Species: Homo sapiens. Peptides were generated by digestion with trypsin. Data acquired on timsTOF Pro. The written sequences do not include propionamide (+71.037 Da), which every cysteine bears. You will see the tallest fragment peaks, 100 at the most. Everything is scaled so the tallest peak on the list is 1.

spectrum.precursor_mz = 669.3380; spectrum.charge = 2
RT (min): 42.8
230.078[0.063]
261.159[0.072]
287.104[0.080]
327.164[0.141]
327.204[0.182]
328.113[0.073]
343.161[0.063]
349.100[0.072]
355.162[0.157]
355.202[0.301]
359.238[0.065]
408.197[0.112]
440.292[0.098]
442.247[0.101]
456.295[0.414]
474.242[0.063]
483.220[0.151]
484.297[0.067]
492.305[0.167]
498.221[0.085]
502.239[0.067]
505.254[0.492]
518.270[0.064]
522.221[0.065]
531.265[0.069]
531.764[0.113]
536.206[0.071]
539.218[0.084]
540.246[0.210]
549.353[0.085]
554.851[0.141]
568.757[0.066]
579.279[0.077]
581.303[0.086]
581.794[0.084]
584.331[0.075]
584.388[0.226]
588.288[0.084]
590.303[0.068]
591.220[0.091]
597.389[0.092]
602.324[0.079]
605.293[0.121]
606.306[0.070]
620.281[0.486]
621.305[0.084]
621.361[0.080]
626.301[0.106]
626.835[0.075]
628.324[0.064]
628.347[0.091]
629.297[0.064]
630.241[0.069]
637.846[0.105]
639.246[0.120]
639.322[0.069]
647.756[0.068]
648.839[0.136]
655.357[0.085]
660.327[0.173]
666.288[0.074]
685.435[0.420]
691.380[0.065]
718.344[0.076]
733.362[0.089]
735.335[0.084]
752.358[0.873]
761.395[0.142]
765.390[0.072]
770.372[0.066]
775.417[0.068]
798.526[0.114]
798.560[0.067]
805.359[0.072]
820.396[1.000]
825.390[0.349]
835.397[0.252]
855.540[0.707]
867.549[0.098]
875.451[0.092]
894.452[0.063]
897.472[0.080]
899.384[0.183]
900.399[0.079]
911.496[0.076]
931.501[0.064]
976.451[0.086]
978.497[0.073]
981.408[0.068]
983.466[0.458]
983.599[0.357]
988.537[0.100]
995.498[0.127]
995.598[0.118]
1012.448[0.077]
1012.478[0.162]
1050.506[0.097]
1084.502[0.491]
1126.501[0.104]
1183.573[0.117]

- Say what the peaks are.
  y4 at 505.25, y5 +D at 620.28, y6 +I at 733.36, y7 +S at 820.40, y8 +Y at 983.47, y9 +T at 1084.50, y10 +V at 1183.57, b4 at 355.20, b5 +Y at 518.27, b6 +S at 605.29, y8-18^2 at 483.22, a4 at 327.20, prec-18^2 at 660.33

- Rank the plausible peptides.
  1. GPVTYSIDGCVR, 0.99